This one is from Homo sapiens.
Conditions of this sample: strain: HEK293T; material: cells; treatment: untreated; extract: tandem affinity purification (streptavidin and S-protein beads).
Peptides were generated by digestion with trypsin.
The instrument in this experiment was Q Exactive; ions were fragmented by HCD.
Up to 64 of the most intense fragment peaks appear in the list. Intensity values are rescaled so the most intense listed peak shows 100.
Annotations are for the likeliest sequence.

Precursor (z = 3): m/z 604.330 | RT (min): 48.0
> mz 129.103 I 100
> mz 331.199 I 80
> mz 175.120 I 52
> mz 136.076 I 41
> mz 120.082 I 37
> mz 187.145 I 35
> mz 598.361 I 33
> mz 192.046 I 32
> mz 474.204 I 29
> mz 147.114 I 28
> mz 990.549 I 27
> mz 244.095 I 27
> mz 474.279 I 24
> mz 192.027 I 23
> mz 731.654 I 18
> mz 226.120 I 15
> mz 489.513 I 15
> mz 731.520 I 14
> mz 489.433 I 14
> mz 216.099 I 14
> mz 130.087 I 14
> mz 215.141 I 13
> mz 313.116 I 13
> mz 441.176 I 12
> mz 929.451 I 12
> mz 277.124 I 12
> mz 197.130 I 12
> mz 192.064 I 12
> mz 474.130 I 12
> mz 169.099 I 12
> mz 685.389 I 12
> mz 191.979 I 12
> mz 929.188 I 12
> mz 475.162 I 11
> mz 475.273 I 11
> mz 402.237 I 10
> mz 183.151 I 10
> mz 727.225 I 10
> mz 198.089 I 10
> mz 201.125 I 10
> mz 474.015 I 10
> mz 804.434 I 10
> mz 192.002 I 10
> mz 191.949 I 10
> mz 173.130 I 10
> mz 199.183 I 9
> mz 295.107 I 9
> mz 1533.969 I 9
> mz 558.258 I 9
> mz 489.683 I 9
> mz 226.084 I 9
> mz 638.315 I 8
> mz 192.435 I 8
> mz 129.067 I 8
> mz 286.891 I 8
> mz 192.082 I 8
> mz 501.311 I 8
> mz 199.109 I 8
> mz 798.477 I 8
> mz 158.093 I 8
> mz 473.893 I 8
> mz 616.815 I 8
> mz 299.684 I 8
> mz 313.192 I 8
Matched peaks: 129.103 (y1-18); 130.087 (y1-17); 147.114 (y1); 216.099 (a3); 226.084 (b3-18); 244.095 (b3); 299.684 (y6^2); 313.116 (b4-18); 313.192 (y3-18); 331.199 (y3); 441.176 (b5-18); 501.311 (y5); 558.258 (b6); 598.361 (y6); 685.389 (y7); 798.477 (y8)
Suggested sequence: [+27.9949]-GGTSQVGSPTLLSPAVPSK
Reliability: speculative
Competing matches: none found
Measured neutral mass: 1809.968 Da